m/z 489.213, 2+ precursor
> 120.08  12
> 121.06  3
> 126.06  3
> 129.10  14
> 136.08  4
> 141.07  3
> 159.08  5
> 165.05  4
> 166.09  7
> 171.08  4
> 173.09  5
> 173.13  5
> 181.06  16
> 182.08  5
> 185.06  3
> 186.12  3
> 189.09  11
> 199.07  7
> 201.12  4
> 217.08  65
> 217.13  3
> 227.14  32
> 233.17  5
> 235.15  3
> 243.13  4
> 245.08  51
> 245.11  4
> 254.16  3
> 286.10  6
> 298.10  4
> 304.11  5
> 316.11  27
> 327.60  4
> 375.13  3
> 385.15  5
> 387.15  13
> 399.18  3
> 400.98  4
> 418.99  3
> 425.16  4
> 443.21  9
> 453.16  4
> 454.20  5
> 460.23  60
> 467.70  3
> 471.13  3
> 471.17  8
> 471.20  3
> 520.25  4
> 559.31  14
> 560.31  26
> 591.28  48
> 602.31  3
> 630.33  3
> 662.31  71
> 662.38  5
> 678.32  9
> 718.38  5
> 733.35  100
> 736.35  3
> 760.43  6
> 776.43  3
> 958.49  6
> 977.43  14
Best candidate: DEAAMPRGM
Conf.: near certain, 99%
Molecular formula: C38H64N12O14S2
Monoisotopic mass: 976.4106 Da
Share of listed intensity explained: 57%
Bonds covered: 4 of 8
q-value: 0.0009
From protein: Protein LMBR1L (LMBR1L, Q6UX01)
Residues whose order the peaks leave open: D1-E2, P6-M9
Peak annotations:
> 120.08  12 (unknown)
> 121.06  3 (unknown)
> 126.06  3 (unknown)
> 129.10  14 (unknown)
> 136.08  4 (unknown)
> 141.07  3 (unknown)
> 159.08  5 (unknown)
> 165.05  4 (unknown)
> 166.09  7 (unknown)
> 171.08  4 (unknown)
> 173.09  5 (unknown)
> 173.13  5 (unknown)
> 181.06  16 (unknown)
> 182.08  5 (unknown)
> 185.06  3 (unknown)
> 186.12  3 (unknown)
> 189.09  11 (unknown)
> 199.07  7 (unknown)
> 201.12  4 (unknown)
> 217.08  65 (a2+)
> 217.13  3 (unknown)
> 227.14  32 (unknown)
> 233.17  5 (unknown)
> 235.15  3 (unknown)
> 243.13  4 (unknown)
> 245.08  51 (b2+)
> 245.11  4 (unknown)
> 254.16  3 (internal-PR)
> 286.10  6 (unknown)
> 298.10  4 (b3-H2O+)
> 304.11  5 (unknown)
> 316.11  27 (b3+)
> 327.60  4 (unknown)
> 375.13  3 (unknown)
> 385.15  5 (unknown)
> 387.15  13 (b4+)
> 399.18  3 (unknown)
> 400.98  4 (unknown)
> 418.99  3 (unknown)
> 425.16  4 (unknown)
> 443.21  9 (y4-NH3+)
> 453.16  4 (unknown)
> 454.20  5 (unknown)
> 460.23  60 (y4+)
> 467.70  3 (unknown)
> 471.13  3 (unknown)
> 471.17  8 (unknown)
> 471.20  3 (unknown)
> 520.25  4 (unknown)
> 559.31  14 (unknown)
> 560.31  26 (unknown)
> 591.28  48 (y5+)
> 602.31  3 (unknown)
> 630.33  3 (unknown)
> 662.31  71 (y6+)
> 662.38  5 (unknown)
> 678.32  9 (unknown)
> 718.38  5 (unknown)
> 733.35  100 (y7+)
> 736.35  3 (unknown)
> 760.43  6 (unknown)
> 776.43  3 (unknown)
> 958.49  6 (unknown)
> 977.43  14 (unknown)

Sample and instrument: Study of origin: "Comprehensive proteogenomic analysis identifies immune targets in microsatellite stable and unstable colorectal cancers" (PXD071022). Sampled organism(s): Homo sapiens. The sample: material: primary tumor tissue (large intestine); clinical group: colorectal adenocarcinoma; extract: HLA class I peptides (W6/32 immunoprecipitation). The peptides under study were measured in the absence of a protease digestion step. For these measurements the instrument was Orbitrap Ascend.